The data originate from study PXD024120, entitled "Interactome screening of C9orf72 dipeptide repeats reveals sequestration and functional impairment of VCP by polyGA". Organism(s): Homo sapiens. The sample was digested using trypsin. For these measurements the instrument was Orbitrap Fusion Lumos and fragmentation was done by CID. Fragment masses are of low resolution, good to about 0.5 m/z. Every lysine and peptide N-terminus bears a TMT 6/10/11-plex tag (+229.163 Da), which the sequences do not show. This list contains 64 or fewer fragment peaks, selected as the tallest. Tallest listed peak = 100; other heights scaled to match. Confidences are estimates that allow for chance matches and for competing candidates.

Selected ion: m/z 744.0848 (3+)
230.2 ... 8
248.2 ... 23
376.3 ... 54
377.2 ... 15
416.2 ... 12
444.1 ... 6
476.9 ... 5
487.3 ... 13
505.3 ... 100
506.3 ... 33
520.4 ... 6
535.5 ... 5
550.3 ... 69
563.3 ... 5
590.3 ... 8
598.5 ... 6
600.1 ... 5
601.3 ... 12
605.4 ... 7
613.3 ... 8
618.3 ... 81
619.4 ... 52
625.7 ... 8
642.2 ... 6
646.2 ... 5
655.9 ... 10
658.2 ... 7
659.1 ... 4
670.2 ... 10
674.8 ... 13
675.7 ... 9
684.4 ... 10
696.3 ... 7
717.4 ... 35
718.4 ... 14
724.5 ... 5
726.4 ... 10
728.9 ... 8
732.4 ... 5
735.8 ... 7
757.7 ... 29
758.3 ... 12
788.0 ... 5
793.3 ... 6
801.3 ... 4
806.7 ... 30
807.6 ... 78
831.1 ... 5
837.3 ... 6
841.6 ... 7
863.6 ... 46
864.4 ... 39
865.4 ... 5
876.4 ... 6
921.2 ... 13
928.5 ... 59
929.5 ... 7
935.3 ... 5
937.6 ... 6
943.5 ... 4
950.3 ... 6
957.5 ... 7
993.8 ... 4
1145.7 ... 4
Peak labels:
y1	376.3
y1 iso1	377.2
y2-H2O	487.3
y2	505.3
y2 iso1	506.3
y3-NH3	601.3
y3	618.3
b10-H2O^2+	674.8
y4	717.4
y4 iso1	718.4
b4	724.5
b11^2+	757.7
b12^2+	806.7
b5	837.3
b13^2+	863.6
y6	921.2
b6	950.3
Best match: HLEDIIEETGFVLEK, 0.99
Mods: only the fixed ones | Molecular formula: C96[13C]8H166N20[15N]2O31 | Calculated mass: 2229.2298 Da | Mass error: +1.2 ppm | Share of listed intensity explained: 46% | Bonds covered: 8 of 14 | Species: Homo sapiens | Observed mass: 2229.233 Da